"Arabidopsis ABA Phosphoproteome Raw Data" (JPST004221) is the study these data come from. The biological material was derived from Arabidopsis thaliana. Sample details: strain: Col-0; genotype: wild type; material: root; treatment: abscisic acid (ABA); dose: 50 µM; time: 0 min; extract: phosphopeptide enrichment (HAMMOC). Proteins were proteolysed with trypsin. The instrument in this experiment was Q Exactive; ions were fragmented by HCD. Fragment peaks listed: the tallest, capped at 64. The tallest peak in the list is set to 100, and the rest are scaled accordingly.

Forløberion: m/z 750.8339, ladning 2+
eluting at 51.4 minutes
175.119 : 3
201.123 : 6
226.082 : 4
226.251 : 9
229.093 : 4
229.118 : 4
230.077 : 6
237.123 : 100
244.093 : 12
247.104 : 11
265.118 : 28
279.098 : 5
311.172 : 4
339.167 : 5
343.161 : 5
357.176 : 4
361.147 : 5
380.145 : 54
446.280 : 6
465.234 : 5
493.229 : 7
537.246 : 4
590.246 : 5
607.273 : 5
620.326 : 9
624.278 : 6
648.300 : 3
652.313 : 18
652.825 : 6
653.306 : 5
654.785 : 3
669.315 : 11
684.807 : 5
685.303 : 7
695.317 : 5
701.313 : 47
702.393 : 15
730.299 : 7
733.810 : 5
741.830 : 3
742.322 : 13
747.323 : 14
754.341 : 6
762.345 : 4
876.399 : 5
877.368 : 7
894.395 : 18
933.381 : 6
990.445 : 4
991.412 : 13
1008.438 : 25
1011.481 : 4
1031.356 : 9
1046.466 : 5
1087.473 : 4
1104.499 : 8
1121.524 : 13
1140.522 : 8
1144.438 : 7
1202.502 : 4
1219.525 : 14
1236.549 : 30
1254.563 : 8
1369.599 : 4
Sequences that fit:
#1 TYDLNFKEENNN (near certain)
Modifications: none; Elemental formula: C64H93N17O25; Share of listed intensity explained: 67%; Backbone bonds with an ion: 9 of 11; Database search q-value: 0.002; Observed mass: 1499.653 Da; Specificity: one end was not made by the enzyme
Labelled peaks: a2 (237.123), b3 (380.145), y10 (1236.549), b2 (265.118), y8 (1008.438), y7 (894.395), y10-NH3 (1219.525), y6 (747.323), precursor-NH3 2+ (742.322), y9 (1121.524), y8-NH3 (991.412), EN internal (244.093), y2 (247.104), y9-NH3 (1104.499), b9 (1140.522), b10 (1254.563), y6-NH3 (730.299), y7-NH3 (877.368), b4 (493.229), DL-CO internal (201.123), y2-NH3 (230.077), b6 (754.341), b5-NH3 (590.246), YD internal (279.098), DLN internal (343.161), b11 2+ (684.807), y3 (361.147), b5 (607.273), a4 (465.234), DL internal (229.118), EN-H2O internal (226.082), y2-H2O (229.093), b8 (1011.481), precursor-H2O 2+ (741.830)